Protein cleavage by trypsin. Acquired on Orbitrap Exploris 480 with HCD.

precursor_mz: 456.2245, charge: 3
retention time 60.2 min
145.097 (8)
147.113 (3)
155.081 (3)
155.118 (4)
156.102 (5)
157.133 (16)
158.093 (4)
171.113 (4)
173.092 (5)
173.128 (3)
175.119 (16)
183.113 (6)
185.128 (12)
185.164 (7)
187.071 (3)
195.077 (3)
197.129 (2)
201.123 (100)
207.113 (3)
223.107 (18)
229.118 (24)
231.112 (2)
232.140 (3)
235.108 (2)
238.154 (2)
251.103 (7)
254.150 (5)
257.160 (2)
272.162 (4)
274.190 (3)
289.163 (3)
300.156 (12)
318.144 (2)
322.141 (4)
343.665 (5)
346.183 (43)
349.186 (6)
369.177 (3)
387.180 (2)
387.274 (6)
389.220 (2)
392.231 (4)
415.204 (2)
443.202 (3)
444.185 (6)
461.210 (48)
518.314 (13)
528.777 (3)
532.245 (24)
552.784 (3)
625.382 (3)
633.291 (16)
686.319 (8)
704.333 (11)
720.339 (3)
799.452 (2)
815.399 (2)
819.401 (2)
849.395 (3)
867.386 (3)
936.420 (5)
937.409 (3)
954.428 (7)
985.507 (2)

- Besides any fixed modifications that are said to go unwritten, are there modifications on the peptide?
  Yes, this peptide has deamidation on N10.

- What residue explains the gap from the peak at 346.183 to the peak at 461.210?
  Delta = 115.027; match: asparagine (N) with deamidation (residue mass 115.027).

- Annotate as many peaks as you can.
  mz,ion
175.119,y1
232.140,y2
289.163,y3
346.183,y4
461.210,y5
231.112,y5 2+
532.245,y6
633.291,y7
704.333,y8
867.386,y9
954.428,y10
229.118,b2
300.156,b3
158.093,y1-NH3
444.185,y5-NH3
686.319,y8-H2O
343.665,y8-H2O 2+
849.395,y9-H2O
936.420,y10-H2O
937.409,y10-NH3
201.123,a2
272.162,a3
145.097,int AT-CO
155.081,int AT-H2O
157.133,int IA-CO
173.092,int AT
185.128,int IA
187.071,int AN[Deamidated]
207.113,int YA-CO
223.107,int SY-CO
235.108,int YA
251.103,int SY
322.141,int SYA

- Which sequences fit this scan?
  * DIALSYATAN[Deamidated]GGGR: 0.99